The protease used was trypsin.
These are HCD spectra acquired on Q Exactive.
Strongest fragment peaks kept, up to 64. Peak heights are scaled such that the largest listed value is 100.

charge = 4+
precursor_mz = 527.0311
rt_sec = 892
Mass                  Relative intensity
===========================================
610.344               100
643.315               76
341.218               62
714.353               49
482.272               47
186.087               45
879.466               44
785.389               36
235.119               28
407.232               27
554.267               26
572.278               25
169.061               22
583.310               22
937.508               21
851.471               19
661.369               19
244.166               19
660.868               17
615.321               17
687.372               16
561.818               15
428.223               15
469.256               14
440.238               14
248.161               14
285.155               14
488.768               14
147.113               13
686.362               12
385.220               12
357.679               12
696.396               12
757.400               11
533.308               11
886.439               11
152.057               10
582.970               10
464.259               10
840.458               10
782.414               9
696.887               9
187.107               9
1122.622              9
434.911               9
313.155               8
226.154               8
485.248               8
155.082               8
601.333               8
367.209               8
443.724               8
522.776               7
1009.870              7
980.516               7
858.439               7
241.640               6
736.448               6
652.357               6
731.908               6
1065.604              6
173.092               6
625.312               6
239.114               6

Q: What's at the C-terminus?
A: Lysine, K.

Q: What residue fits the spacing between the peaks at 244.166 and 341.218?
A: Taking the difference yields 97.052, in agreement with proline (P), residue mass 97.053.

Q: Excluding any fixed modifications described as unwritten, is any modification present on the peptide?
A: No, there is none to report.

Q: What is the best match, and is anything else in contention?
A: RVGDGSAAATPGTLDRPAAPPK - high, 99%

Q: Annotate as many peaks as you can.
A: 147.113 -> y1, 155.082 -> internal-PG, 173.092 -> internal-AT, 226.154 -> y2-H2O, 244.166 -> y2, 313.155 -> b7-H2O++, 341.218 -> y3, 357.679 -> b8++, 385.220 -> internal-LDR, 407.232 -> y12+++, 428.223 -> b4, 443.724 -> b10++, 482.272 -> internal-LDRP, 485.248 -> b5, 522.776 -> precursor-NH3++++, 533.308 -> y10++, 554.267 -> b6-H2O, 561.818 -> y11++, 572.278 -> b6, 601.333 -> y12-H2O++, 610.344 -> y12++, 615.321 -> a7, 625.312 -> b7-H2O, 643.315 -> b7, 652.357 -> y13-NH3++, 660.868 -> y13++, 661.369 -> y13++ M+1, 686.362 -> a8, 714.353 -> b8, 731.908 -> y15++, 736.448 -> y7, 757.400 -> a9, 785.389 -> b9, 851.471 -> y8, 858.439 -> a10, 886.439 -> b10, 1065.604 -> y10, 1122.622 -> y11

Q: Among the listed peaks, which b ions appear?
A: b4, b5, b6, b7, b8, b9 and b10.